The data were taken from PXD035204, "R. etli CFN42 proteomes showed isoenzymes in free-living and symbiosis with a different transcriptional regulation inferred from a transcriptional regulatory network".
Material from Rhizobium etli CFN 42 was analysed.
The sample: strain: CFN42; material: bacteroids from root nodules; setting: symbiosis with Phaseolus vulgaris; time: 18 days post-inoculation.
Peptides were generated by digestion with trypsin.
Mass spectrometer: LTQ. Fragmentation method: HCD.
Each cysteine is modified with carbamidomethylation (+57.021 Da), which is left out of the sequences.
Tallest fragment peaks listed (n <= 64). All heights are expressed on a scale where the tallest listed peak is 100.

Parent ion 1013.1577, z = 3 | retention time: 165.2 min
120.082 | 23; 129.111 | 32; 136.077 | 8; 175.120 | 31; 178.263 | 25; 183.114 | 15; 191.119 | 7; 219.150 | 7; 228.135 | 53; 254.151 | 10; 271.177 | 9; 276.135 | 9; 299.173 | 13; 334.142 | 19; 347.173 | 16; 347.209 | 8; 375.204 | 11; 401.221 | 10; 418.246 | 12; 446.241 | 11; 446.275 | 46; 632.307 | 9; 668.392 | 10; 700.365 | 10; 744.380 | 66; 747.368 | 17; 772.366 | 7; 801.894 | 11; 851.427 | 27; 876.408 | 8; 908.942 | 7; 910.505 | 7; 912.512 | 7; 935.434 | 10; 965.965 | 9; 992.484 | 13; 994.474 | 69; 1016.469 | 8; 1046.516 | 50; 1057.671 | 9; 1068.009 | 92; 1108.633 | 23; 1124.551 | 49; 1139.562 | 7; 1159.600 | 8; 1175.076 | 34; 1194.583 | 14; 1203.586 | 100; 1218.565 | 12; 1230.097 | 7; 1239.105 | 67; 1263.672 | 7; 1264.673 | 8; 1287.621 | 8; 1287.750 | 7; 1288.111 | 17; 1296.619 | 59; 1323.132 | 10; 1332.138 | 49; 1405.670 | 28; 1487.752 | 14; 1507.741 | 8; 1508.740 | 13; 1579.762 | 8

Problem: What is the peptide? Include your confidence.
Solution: {"GAVFADAGTLFGNDVDLRGDGIEGEDASLR": "99%"}

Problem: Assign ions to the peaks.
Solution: y1 = 175.120 | y4 = 446.275 | y7 = 747.368 | y8 = 876.408 | y10 = 1046.516 | y12 = 1218.565 | y14 = 1487.752 | y14(2+) = 744.380 | y15(2+) = 801.894 | y16(2+) = 851.427 | y17(2+) = 908.942 | y18(2+) = 965.965 | y19(2+) = 994.474 | y20(2+) = 1068.009 | y21(2+) = 1124.551 | y22(2+) = 1175.076 | y23(2+) = 1203.586 | y27(2+) = 1405.670 | b3 = 228.135 | b4 = 375.204 | b5 = 446.241 | b7 = 632.307 | y2-17 = 271.177 | y23-18(2+) = 1194.583 | y25-18(2+) = 1287.621 | y25-17(2+) = 1288.111 | b9-18 = 772.366 | a4 = 347.209 | a5 = 418.246 | int(FAD) = 334.142 | imm F = 120.082

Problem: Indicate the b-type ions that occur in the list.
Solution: b3, b4, b5 and b7.

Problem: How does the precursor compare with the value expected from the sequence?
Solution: Theoretical m/z 1013.1548; mass error +2.9 ppm.